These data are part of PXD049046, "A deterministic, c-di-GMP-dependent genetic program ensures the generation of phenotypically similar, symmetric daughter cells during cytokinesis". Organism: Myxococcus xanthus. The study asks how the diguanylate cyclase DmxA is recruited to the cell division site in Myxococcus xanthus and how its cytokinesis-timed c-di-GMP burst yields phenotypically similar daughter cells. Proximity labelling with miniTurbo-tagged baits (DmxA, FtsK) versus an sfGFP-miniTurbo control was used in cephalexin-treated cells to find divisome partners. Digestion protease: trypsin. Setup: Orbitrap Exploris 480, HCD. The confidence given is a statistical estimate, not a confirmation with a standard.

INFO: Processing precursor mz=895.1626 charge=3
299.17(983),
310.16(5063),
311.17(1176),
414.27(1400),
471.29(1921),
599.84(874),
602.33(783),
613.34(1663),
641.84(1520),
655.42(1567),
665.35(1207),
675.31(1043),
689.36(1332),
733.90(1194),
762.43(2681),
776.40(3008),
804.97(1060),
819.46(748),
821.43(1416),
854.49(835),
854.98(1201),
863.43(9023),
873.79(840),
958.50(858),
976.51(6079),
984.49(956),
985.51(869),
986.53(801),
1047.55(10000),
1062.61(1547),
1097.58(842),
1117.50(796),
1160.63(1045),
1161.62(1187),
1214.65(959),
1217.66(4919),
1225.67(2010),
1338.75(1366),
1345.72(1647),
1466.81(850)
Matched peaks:
y4 414.27
y5 +G 471.29
y6 +M 602.33
y7 +S 689.36
y8 +S 776.40
y9 +S 863.43
y10 +I 976.51
y11 +A 1047.55
y12 +I 1160.63
y13 +G 1217.66
y14 +Q 1345.72
b9 1062.61
b10 +Y 1225.67
b10²⁺ 613.34
b11 +L 1338.75
b12 +Q 1466.81
b12²⁺ 733.90
b13²⁺ +G 762.43
b15²⁺ +IA 854.49
y10-H2O 958.50
int LQG 299.17
int PAAAK[Biotin] 665.35
b15²⁺ 13C 854.98
Candidate: LKPAAAK[Biotin]GVYLQGIAISSSMGPGIK (0.55); else LK[Biotin]PAAAKGVYLQGIAISSSMGPGIK (0.35)
From protein: Large ribosomal subunit protein uL1 (rplA, Q1D7U6); Position in protein: 202-226; Taxon: Myxococcus xanthus; Precursor neutral mass: 2682.466 Da